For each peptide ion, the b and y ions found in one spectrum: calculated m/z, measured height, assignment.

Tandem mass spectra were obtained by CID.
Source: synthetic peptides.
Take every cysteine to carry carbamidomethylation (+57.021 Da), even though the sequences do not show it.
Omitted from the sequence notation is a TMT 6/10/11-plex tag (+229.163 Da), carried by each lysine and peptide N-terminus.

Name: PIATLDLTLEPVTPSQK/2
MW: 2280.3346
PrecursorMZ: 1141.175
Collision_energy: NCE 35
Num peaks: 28
376.276 4 y1
440.307 6 b2
504.334 2 y2
511.344 7 b3
591.366 2 y3
612.392 8 b4
688.419 40 y4
725.476 9 b5
789.467 17 y5
840.503 44 b6
888.535 2 y6
953.587 26 b7
985.588 100 y7
1054.635 24 b8
1114.631 26 y8
1167.719 10 b9
1227.715 17 y9
1296.761 92 b10
1328.762 19 y10
1393.814 2 b11
1441.846 23 y11
1492.882 7 b12
1556.873 11 y12
1593.930 8 b13
1669.957 4 y13
1771.005 3 y14
1842.042 3 y15
1906.073 1 b16

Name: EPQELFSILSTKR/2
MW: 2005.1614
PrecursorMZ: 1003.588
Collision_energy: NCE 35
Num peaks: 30
359.213 47 b1
456.266 3 b2
473.816 2 y6^2
517.332 2 y7^2
532.377 4 y2
584.324 9 b3
633.424 7 y3
647.408 6 y9^2
711.930 2 y10^2
713.367 33 b4
720.457 21 y4
775.959 3 y11^2
824.485 94 y12^2
826.451 21 b5
833.541 23 y5
916.532 24 b12^2
946.625 17 y6
973.519 54 b6
1033.657 24 y7
1060.551 7 b7
1173.635 7 b8
1180.725 26 y8
1286.719 12 b9
1293.809 30 y9
1373.751 3 b10
1422.852 7 y10
1474.799 4 b11
1550.910 3 y11
1647.963 100 y12
1832.057 12 b12

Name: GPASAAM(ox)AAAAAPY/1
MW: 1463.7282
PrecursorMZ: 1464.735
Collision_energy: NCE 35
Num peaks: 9
542.314 3 b4
613.351 5 b5
684.388 8 b6
831.423 6 b7
902.460 9 b8
973.497 18 b9
1044.535 26 b10
1115.572 53 b11
1186.609 100 b12